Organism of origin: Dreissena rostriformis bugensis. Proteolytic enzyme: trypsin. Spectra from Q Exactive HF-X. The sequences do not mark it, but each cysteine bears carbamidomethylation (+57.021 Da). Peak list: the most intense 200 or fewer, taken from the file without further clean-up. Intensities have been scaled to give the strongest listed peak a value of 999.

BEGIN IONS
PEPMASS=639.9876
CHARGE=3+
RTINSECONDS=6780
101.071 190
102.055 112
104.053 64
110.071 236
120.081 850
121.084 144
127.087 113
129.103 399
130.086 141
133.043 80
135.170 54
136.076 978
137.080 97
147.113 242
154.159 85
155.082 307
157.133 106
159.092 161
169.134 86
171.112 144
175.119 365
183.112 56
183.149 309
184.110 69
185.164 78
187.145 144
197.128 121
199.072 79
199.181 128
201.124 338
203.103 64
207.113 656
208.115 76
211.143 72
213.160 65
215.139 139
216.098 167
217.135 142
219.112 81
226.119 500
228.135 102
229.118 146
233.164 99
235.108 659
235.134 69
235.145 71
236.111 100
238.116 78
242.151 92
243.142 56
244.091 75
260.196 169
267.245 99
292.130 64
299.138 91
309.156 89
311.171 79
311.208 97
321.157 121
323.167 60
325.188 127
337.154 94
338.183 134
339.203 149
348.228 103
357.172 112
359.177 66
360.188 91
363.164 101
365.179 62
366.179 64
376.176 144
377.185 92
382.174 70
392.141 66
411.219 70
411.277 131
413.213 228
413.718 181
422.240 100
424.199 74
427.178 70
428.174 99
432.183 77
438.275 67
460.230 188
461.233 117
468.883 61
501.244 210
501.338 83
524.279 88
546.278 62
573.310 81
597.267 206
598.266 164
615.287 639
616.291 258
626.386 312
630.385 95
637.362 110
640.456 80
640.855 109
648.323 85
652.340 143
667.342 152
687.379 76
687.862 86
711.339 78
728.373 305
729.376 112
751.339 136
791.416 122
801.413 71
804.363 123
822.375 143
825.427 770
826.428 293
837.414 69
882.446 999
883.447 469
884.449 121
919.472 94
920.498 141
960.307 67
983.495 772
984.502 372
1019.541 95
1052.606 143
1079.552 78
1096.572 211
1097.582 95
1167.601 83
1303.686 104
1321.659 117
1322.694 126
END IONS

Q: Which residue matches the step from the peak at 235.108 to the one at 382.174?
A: Subtraction gives 147.066, which matches the residue mass of phenylalanine (F) (147.068).

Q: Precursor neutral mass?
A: The expression (m/z − 1.00728) × 3 evaluates to 1916.941 Da.

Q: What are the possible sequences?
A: YAFSQPGALTGPINYYR (0.99)

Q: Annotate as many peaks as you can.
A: y1 175.119; y2 338.183; y3 501.244; y4 615.287; y5 728.373; y6 825.427; y6^2+ 413.213; y7 882.446; y8 983.495; y9 1096.572; y10 1167.601; b2 235.108; b3 382.174; b5 597.267; b7 751.339; b8 822.375; b13 1303.686; y2-NH3 321.157; y5-NH3 711.339; y9-NH3 1079.552; y12-H2O^2+ 652.340; b8-H2O 804.363; a2 207.113; internal PG-CO 127.087; internal PG 155.082; internal PI-CO 183.149; internal LT-CO 187.145; internal LT-H2O 197.128; internal PI 211.143; internal LT 215.139; internal SQ 216.098; internal AF 219.112; internal QP 226.119; internal IN 228.135; internal GAL 242.151; internal PIN 325.188; internal PGAL 339.203; internal FSQ 363.164; Imm-Q 101.071; Imm-F 120.081; Imm-Y 136.076; Imm-F M+1 121.084; Imm-Y M+1 137.080; a2 M+1 208.115; b2 M+1 236.111; y6^2+ M+1 413.718; b5 M+1 598.266; y4 M+1 616.291; y5 M+1 729.376; y6 M+1 826.428; y7 M+1 883.447; y7 M+2 884.449; y8 M+1 984.502; y9 M+1 1097.582